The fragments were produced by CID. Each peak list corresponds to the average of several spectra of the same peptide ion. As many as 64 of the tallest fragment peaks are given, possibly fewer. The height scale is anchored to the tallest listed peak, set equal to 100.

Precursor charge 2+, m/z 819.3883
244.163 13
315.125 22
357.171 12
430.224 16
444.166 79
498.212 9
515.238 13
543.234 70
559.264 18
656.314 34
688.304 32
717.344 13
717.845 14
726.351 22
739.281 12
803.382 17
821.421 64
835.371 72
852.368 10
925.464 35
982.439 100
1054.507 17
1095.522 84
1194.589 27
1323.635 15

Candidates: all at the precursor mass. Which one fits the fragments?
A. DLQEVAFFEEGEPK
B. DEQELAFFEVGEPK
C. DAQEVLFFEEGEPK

C
b and y ions that find a matching peak: 9 for A, 2 for B and 15 for C.

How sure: very strong
Fragment ions:
y2: 244.163
b3: 315.125
internal QEV: 357.171
y4: 430.224
b4: 444.166
a5: 515.238
b5: 543.234
y5: 559.264
b6: 656.314
y6: 688.304
y12-H2O^2: 717.344
y12-H2O^2 iso1: 717.845
y12^2: 726.351
b7: 803.382
y7: 835.371
y8: 982.439
y9: 1095.522
y10: 1194.589
y11: 1323.635